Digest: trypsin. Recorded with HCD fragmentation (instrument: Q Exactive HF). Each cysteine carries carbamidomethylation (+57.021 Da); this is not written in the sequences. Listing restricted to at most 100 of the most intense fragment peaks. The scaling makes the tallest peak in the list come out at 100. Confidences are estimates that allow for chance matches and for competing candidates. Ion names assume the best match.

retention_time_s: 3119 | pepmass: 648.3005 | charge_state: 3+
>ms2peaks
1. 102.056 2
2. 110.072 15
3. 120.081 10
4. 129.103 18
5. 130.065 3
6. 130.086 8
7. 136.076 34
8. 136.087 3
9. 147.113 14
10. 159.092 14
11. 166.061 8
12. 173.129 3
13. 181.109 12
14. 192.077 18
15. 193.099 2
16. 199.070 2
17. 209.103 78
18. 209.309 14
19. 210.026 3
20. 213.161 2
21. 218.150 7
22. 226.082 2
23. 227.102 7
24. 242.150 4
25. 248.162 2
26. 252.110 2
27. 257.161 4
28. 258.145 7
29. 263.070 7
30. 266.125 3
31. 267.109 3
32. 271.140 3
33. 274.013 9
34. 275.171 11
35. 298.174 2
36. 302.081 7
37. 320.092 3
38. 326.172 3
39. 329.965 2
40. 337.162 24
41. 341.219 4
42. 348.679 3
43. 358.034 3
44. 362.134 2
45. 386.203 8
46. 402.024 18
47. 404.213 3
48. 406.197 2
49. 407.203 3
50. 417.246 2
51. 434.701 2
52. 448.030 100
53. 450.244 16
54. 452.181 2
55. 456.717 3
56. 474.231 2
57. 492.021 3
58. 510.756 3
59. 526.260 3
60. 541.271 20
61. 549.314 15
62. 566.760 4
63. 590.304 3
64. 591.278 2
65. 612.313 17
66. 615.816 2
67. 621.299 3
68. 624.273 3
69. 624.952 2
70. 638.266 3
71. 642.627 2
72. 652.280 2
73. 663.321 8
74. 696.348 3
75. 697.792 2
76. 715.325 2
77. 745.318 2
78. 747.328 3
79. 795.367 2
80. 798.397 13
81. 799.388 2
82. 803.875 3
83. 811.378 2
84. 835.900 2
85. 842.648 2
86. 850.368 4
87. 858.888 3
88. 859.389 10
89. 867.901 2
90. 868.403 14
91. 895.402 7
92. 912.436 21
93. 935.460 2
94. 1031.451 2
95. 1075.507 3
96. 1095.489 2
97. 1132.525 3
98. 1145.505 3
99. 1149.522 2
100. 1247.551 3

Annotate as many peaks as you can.
mz,ion
147.113,y1
275.171,y2
404.213,y3
541.271,y4
271.140,y4++
612.313,y5
798.397,y6
912.436,y7
456.717,y7++
1075.507,y8
1132.525,y9
566.760,y9++
1247.551,y10
624.273,y10++
697.792,y11++
747.328,y12++
803.875,y13++
867.901,y14++
209.103,b2
337.162,b3
450.244,b4
549.314,b5
696.348,b6
348.679,b6++
811.378,b7
406.197,b7++
868.403,b8
434.701,b8++
1031.451,b9
1145.505,b10
129.103,y1-H2O
130.086,y1-NH3
257.161,y2-H2O
258.145,y2-NH3
386.203,y3-H2O
895.402,y7-NH3
715.325,y12-CH4SO++
795.367,y13-NH3++
835.900,y14-CH4SO++
858.888,y14-H2O++
859.389,y14-NH3++
181.109,a2
642.627,prec-NH3+++
213.161,internal-LV
242.150,internal-QL
263.070,internal-M[+15.9949]D
266.125,internal-HQ
267.109,internal-HE
320.092,internal-M[+15.9949]DG
341.219,internal-QLV
102.056,Imm-E
110.072,Imm-H
136.076,Imm-Y
159.092,Imm-W

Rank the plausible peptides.
AHQLVM[+15.9949]DGYNWAHEQK
Est. probability: 99%
Also possible: none